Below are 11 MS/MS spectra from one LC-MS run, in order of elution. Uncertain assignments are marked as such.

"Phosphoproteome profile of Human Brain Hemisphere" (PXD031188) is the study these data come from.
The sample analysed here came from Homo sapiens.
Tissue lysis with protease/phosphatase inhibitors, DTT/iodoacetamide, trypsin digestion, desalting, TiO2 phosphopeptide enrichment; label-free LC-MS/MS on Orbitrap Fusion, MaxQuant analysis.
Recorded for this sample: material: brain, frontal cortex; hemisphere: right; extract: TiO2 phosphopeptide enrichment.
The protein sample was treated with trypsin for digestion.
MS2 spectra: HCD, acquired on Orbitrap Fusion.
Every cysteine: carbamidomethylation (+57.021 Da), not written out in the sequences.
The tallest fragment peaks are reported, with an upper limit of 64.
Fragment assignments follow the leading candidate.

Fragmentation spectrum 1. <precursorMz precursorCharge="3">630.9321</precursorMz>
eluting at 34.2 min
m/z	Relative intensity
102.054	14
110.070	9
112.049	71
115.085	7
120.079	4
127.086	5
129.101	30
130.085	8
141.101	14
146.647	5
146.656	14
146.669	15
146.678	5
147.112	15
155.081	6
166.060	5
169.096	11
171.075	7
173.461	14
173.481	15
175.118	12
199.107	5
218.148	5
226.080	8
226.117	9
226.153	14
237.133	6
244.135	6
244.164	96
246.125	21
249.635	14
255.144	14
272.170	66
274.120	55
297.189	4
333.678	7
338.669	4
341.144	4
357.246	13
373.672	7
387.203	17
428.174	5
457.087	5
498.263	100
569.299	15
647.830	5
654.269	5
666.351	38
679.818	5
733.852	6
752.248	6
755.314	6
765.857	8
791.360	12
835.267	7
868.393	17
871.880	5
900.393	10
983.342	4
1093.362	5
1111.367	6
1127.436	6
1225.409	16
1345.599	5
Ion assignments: y(1) 175.12, y(2) 272.17, y(4) 498.26, y(4)^2 249.64, y(5) 569.30, y(6) 666.35, y(6)^2 333.68, b(6) 752.25, b(9) 1111.37, b(10) 1225.41, y(2)-NH3 255.14, b(2)-H2O 226.12, b(3)-H2O 341.14, b(3)-H2O^2 171.08, b(4)-H3PO4 428.17, b(6)-H3PO4 654.27, b(7)-H3PO4 755.31, b(9)-H2O 1093.36, b(10)-H3PO4 1127.44, imm. E 102.05
Best candidate: DKDS[Phospho]PETEENPAPEPR
P(correct): 0.98
Mods: phosphorylation on S4
Intensity explained: 37%
Protein's organism: Homo sapiens

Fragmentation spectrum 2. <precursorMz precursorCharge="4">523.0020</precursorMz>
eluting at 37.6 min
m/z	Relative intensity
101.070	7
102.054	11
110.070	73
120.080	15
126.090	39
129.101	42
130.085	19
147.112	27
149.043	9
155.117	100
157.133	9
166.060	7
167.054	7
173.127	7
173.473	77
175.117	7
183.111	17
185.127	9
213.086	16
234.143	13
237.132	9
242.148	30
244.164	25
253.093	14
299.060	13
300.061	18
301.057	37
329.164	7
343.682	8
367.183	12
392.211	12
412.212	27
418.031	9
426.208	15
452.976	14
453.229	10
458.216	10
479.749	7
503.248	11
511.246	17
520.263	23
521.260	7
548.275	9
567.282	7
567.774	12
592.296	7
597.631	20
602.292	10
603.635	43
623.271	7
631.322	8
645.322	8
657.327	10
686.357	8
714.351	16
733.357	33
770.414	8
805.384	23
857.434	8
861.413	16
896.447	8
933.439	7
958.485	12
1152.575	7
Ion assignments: y(1) 147.11, y(2) 234.14, y(4) 392.21, y(5) 520.26, y(6) 657.33, y(6)^2 329.16, y(7) 770.41, y(8) 857.43, y(9) 958.49, y(9)^2 479.75, y(10)^2 548.28, y(16)^3 603.64, y(16)^4 452.98, y(1)-H2O 129.10, y(1)-NH3 130.09, y(5)-NH3 503.25, b(2)-H3PO4 183.11, b(8)-H3PO4 896.45, b(10)-H3PO4^2 567.77, a(2) 253.09, int PDRTP 567.28, int PDRTPF 714.35, imm. Q 101.07, imm. H 110.07, imm. F 120.08, y(16)^4 13C 453.23
Best candidate: S[Phospho]LPDRTPFHTSLHQGTSK
P(correct): 0.65
Other contenders: SLPDRT[Phospho]PFHTSLHQGTSK [0.35]
Protein's organism: Homo sapiens

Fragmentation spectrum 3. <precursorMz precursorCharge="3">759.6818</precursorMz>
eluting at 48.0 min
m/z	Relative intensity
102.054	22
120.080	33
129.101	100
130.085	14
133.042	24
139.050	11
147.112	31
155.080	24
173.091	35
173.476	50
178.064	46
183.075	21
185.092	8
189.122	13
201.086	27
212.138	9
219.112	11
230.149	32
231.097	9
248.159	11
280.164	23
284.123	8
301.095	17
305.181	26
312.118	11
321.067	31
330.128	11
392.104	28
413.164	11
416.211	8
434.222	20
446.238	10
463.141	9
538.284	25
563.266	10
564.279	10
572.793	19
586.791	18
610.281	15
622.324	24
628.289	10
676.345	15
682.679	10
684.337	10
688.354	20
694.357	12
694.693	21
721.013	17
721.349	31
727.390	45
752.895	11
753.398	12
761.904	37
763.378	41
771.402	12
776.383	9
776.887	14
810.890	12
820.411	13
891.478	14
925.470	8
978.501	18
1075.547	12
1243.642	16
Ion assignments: y(1) 147.11, y(2) 248.16, y(3) 305.18, y(4) 434.22, y(5) 563.27, y(6) 676.35, y(7) 763.38, y(8) 891.48, y(8)^2 446.24, y(9) 978.50, y(10) 1075.55, y(10)^2 538.28, y(14)^2 776.38, b(2) 201.09, b(3) 330.13, y(1)-H2O 129.10, y(1)-NH3 130.09, y(2)-H2O 230.15, y(4)-H2O 416.21, y(11)-H3PO4^2 572.79, y(12)-H3PO4 1243.64, y(12)-H3PO4^2 622.32, y(14)-H3PO4^2 727.39, y(15)-H3PO4^2 810.89, y(17)-H3PO4^2 925.47, b(2)-H2O 183.08, b(3)-H2O 312.12, b(4)-H2O 413.16, b(6)-H3PO4 628.29, a(1) 102.05, a(2) 173.09, int PS 185.09, int ET 231.10, y(14)^2 13C 776.89
Best candidate: EAETKS[Phospho]PLVS[Phospho]PSKSLEEGTK
P(correct): 0.98
Mods: phosphorylation on S6 and phosphorylation on S10
Intensity explained: 54%
Protein's organism: Homo sapiens

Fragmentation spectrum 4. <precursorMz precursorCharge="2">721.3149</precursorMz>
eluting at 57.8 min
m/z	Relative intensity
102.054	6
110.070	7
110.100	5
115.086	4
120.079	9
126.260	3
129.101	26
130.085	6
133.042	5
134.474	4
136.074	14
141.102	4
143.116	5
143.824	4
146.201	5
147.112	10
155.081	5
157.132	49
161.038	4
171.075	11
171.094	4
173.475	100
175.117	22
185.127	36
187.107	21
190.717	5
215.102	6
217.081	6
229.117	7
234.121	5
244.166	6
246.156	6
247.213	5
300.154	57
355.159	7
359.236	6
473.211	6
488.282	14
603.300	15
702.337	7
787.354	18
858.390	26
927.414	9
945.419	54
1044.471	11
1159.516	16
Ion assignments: y(1) 175.12, y(2) 246.16, y(3) 359.24, y(4) 488.28, y(5) 603.30, b(2) 185.13, b(3) 300.15, y(7)-H3PO4 787.35, y(8)-H3PO4 858.39, y(9)-H3PO4 945.42, y(9)-H3PO4^2 473.21, y(10)-H3PO4 1044.47, y(11)-H3PO4 1159.52, a(2) 157.13, int VS 187.11, int DV 215.10, int LD 229.12, imm. E 102.05
Best candidate: ALDVSAS[Phospho]DDEIAR
P(correct): 0.98
Mods: phosphorylation on S7
Intensity explained: 57%
Protein's organism: Homo sapiens

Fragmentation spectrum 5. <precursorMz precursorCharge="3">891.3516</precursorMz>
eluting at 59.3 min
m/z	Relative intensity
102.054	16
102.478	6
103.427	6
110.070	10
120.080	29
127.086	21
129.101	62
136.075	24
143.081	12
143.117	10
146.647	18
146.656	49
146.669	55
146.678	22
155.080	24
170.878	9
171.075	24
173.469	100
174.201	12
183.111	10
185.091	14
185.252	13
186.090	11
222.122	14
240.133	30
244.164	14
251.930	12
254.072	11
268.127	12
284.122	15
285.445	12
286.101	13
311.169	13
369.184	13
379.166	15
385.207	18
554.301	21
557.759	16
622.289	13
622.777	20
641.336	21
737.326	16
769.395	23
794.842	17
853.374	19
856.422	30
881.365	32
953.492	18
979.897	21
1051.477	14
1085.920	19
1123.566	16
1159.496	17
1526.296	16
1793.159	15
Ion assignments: y(5) 769.40, y(5)^2 385.21, y(8)^2 557.76, y(9)^2 622.29, y(11)^2 737.33, y(12)^2 794.84, b(2) 240.13, y(16)-H3PO4^2 979.90, b(2)-H2O 222.12, b(3)-H2O 369.18, imm. E 102.05, imm. F 120.08, imm. Y 136.08
Best candidate: [Gln->pyro-Glu]-QKFNDS[Phospho]EGDDTEETEDYRQFR
P(correct): 0.90
Mods: cyclisation to pyroglutamate on the N-terminus and phosphorylation on S6
Intensity explained: 22%
Protein's organism: Homo sapiens

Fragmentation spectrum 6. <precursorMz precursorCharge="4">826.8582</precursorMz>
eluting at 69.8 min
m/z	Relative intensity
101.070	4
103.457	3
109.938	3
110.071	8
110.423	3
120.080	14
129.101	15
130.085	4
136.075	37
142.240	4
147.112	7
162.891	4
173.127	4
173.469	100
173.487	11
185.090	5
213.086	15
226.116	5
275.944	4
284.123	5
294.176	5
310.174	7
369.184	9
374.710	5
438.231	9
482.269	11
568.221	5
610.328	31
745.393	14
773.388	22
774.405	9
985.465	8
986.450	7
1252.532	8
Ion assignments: y(1) 147.11, y(2) 310.17, y(4) 438.23, b(3) 369.18, b(4) 482.27, b(5) 610.33, b(6) 773.39, b(8) 985.47, y(1)-H2O 129.10, y(1)-NH3 130.09, y(11)-H3PO4 1252.53, a(6) 745.39, int PDA 284.12, imm. Q 101.07, imm. H 110.07, imm. Y 136.08
Best candidate: RPDIQYPDATDEDITSHMES[Phospho]EELNGAYK
P(correct): 0.65
Other contenders: RPDIQYPDATDEDITS[Phospho]HMESEELNGAYK [0.10]; RPDIQYPDAT[Phospho]DEDITSHMESEELNGAYK [0.05]; RPDIQYPDATDEDIT[Phospho]SHMESEELNGAYK [0.05]
Protein's organism: Homo sapiens

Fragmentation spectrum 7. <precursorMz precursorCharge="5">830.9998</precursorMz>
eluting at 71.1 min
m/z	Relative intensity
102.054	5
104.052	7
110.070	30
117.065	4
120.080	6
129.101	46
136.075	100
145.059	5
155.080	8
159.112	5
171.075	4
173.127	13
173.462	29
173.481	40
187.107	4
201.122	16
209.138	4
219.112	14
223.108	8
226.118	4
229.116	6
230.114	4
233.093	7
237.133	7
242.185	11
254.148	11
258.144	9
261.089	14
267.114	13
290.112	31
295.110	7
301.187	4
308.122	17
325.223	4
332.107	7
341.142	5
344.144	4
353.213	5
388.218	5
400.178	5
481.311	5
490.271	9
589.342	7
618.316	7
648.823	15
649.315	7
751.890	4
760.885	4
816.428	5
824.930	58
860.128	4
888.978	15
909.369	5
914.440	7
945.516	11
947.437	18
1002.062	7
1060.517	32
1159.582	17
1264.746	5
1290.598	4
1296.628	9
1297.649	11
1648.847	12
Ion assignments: y(5) 618.32, y(8) 947.44, y(9) 1060.52, y(10) 1159.58, y(11) 1296.63, y(11)^2 648.82, y(15) 1648.85, y(15)^2 824.93, y(16)^2 888.98, y(17)^2 945.52, y(18)^2 1002.06, y(22)^3 816.43, b(2) 145.06, b(3) 308.12, y(1)-H2O 129.10, y(2)-H2O 258.14, b(3)-H2O 290.11, a(2) 117.07, int PG 155.08, int EV-CO 201.12, int VH-CO 209.14, int EV 229.12, int ME-CO 233.09, int VH 237.13, int LK 242.19, int PGV 254.15, int ME 261.09, int YM-CO 267.11, int YM 295.11, int TDD 332.11, int VED 344.14, int PGVV 353.21, int PGVVH 490.27, int PGVVHV 589.34, imm. E 102.05, imm. M 104.05, imm. H 110.07, imm. Y 136.08
Best candidate: GSYMEVEDNRS[Phospho]QVETDDLILKPGVVHVIDVDRGEEK
P(correct): 0.60
Other contenders: GSYMEVEDNRSQVET[Phospho]DDLILKPGVVHVIDVDRGEEK [0.30]
Protein's organism: Homo sapiens

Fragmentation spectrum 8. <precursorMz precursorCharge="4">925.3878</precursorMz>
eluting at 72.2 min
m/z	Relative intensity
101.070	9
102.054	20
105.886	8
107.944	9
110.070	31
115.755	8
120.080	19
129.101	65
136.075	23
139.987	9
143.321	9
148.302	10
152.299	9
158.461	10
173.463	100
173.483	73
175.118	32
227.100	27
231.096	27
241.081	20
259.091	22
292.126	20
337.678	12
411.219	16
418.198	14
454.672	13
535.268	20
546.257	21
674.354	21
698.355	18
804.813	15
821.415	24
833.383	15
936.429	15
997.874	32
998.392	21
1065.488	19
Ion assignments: y(1) 175.12, y(3) 418.20, y(4) 546.26, y(5) 674.35, y(5)^2 337.68, y(6) 821.42, y(6)^2 411.22, y(7) 936.43, y(8) 1065.49, b(2) 259.09, b(9)^2 535.27, y(13)-H3PO4^2 804.81, y(16)-H3PO4^2 997.87, b(2)-H2O 241.08, a(1) 102.05, a(2) 231.10, int PE 227.10, int YQ 292.13, imm. Q 101.07, imm. H 110.07, imm. F 120.08, imm. Y 136.08
Best candidate: EEIDKFGIHVYQFPECDS[Phospho]DEDEDFKQQDR
P(correct): 0.90
Mods: phosphorylation on S18
Intensity explained: 55%
Protein's organism: Homo sapiens

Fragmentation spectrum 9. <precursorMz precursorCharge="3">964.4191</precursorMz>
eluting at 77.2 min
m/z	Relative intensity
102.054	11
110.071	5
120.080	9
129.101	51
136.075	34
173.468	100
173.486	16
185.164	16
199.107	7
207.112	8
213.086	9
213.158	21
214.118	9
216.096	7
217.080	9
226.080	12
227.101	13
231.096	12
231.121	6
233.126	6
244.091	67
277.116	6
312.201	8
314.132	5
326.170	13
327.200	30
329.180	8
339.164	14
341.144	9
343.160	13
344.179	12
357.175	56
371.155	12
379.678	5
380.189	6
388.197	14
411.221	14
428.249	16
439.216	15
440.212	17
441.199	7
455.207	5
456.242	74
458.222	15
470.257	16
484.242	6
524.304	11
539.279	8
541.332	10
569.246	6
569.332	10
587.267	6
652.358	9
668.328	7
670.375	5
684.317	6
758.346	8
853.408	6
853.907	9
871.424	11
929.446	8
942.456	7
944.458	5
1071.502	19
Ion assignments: b(4) 388.20, b(8) 758.35, b(8)^2 379.68, b(9) 871.42, b(10) 942.46, b(11) 1071.50, y(2)-H2O 217.08, b(8)-NH3^2 371.16, b(9)-H2O 853.41, b(17)-NH3^2 929.45, imm. E 102.05, imm. H 110.07, imm. F 120.08, imm. Y 136.08
Best candidate: KMGAPESGLAEYLFDKHTLGDS[Phospho]DNES
P(correct): 0.20
Other contenders: KMGAPESGLAEY[Phospho]LFDKHTLGDSDNES [0.20]; KMGAPESGLAEYLFDKHT[Phospho]LGDSDNES [0.15]; something else [0.45]

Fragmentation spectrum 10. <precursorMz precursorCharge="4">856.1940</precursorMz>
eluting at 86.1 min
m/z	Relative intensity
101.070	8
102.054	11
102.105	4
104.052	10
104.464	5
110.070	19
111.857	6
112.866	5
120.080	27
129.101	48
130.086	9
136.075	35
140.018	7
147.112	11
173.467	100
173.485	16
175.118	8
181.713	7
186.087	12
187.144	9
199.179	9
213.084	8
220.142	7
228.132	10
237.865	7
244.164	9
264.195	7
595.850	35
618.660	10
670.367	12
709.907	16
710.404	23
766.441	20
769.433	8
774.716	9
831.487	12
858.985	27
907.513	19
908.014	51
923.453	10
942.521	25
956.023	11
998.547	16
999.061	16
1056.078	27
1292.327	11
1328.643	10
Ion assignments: y(1) 175.12, y(10)^2 595.85, y(12)^2 709.91, y(13)^2 766.44, y(15)^2 858.99, y(16)^2 907.51, b(6) 670.37, b(7) 769.43, b(12) 1328.64, imm. Q 101.07, imm. E 102.05, imm. M 104.05, y(12)^2 13C 710.40
Best candidate: KIGELEVGQMENIS[Phospho]PGQIIDEPIRPVNIPR
P(correct): 0.90
Mods: phosphorylation on S14
Intensity explained: 26%
Protein's organism: Homo sapiens

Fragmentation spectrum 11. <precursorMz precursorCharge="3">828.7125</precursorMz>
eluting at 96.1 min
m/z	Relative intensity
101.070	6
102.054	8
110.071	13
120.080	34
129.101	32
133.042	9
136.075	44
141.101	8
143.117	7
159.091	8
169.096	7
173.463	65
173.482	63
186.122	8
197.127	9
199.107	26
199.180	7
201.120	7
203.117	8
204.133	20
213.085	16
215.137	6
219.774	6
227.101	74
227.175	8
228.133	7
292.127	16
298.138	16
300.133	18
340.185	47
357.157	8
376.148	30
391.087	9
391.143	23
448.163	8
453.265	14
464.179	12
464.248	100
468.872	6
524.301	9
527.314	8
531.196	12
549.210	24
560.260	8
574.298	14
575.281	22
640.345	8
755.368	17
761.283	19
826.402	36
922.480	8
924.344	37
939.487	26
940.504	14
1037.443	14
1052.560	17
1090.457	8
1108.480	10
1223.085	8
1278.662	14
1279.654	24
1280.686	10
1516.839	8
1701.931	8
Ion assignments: y(2) 204.13, y(4) 464.25, y(6) 755.37, y(7) 826.40, y(8) 939.49, y(11) 1278.66, y(1)-H2O 129.10, y(2)-H2O 186.12, y(5)-NH3 575.28, b(3)-H3PO4 391.14, b(4)-H3PO4 448.16, b(5)-H3PO4 549.21, b(7)-H3PO4 761.28, b(8)-H3PO4 924.34, int APE 298.14, int PEI 340.19, int PDY 376.15, int PEII 453.27, int PEIIA 524.30, imm. Q 101.07, imm. E 102.05, imm. F 120.08, imm. C(cam) 133.04, imm. Y 136.08
Best candidate: T[Phospho]FCGTPDYIAPEIIAYQPYGK
P(correct): 0.70
Other contenders: TFCGT[Phospho]PDYIAPEIIAYQPYGK [0.25]